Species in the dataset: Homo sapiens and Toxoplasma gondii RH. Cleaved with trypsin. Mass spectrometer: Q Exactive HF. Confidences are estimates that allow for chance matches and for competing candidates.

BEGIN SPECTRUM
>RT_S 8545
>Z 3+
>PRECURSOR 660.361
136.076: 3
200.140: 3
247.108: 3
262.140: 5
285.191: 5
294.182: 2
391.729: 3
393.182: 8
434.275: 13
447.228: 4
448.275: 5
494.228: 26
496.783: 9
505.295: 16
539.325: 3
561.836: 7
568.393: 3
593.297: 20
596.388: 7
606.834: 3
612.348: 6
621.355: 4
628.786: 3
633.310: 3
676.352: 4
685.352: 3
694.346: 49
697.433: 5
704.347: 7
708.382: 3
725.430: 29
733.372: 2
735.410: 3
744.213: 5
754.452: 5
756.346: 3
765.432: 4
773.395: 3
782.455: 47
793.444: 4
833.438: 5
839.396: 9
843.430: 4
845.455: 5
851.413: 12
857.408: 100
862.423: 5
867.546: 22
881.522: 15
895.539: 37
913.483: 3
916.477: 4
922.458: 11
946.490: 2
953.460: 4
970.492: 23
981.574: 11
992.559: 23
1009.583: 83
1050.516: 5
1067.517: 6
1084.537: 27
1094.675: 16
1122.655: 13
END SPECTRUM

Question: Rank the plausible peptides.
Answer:
1) KRPTLEGLNIYTVTMDK (confidence 0.99)

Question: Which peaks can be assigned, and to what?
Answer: 857.408 = y7, 1009.583 = b9, 694.346 = y6, 782.455 = b7, 895.539 = b8, 725.430 = b6, 1084.537 = y9, 494.228 = y4, 992.559 = b9-NH3, 970.492 = y8, 867.546 = a8, 593.297 = y5, 1094.675 = a10, 505.295 = b9 2+, 1122.655 = b10, 839.396 = y7-H2O, 496.783 = b9-NH3 2+, 393.182 = y3, 561.836 = b10 2+, 596.388 = b5, 1067.517 = y9-NH3, 697.433 = a6, 448.275 = b8 2+, 262.140 = y2, 765.432 = b7-NH3, 953.460 = y8-NH3, 136.076 = immonium Y, 391.729 = b7 2+, 568.393 = a5

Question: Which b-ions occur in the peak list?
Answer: b5, b6, b7, b8, b9 and b10.

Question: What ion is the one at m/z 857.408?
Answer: Assignment for m/z 857.408: y7, i.e. the last 7 residues (YTVTMDK), charge 1+.